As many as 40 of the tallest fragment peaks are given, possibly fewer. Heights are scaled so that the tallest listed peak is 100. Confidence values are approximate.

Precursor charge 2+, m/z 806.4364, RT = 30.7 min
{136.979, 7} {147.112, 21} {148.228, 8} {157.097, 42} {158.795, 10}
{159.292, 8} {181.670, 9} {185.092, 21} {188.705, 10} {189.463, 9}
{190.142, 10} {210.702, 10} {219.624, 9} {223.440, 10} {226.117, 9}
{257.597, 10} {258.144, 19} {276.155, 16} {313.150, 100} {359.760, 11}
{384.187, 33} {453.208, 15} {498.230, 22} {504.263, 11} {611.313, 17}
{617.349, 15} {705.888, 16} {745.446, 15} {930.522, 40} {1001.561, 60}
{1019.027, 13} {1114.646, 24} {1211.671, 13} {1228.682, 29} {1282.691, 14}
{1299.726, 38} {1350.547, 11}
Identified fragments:
ion	m/z
y1 +K	147.112
y2 +E	276.155
y4 +EV	504.263
y5 +L	617.349
y6 +K	745.446
y8 +NA	930.522
y9 +A	1001.561
y10 +L	1114.646
y11 +N	1228.682
y12 +A	1299.726
b2 +[+26.0157]-SA	185.092
b3 +Q	313.150
b4 +A	384.187
b5 +N	498.230
b6 +L	611.313
y2-H2O	258.144
y11-NH3	1211.671
y12-NH3	1282.691
y13-NH3++	705.888
a2	157.097
Best hit: [+26.0157]-SAQANLANAKLEVEK - probable
PTMs: an acetaldehyde adduct on the N-terminus; Theoretical neutral mass: 1610.8628 Da; Backbone bonds with an ion: 11 of 14

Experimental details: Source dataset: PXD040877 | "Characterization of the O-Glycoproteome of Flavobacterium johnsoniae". The sample under study is from Flavobacterium johnsoniae UW101. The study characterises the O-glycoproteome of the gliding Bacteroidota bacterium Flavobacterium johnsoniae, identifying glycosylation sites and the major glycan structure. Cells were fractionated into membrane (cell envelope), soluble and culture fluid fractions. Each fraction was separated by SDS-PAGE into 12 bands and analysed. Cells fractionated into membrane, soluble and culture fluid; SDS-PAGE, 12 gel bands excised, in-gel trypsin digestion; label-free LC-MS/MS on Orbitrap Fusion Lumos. Conditions of this sample: strain: UW101; extract: SDS-PAGE gel bands, trypsin digest. The proteins were cleaved with trypsin. The instrument was Orbitrap Fusion Lumos.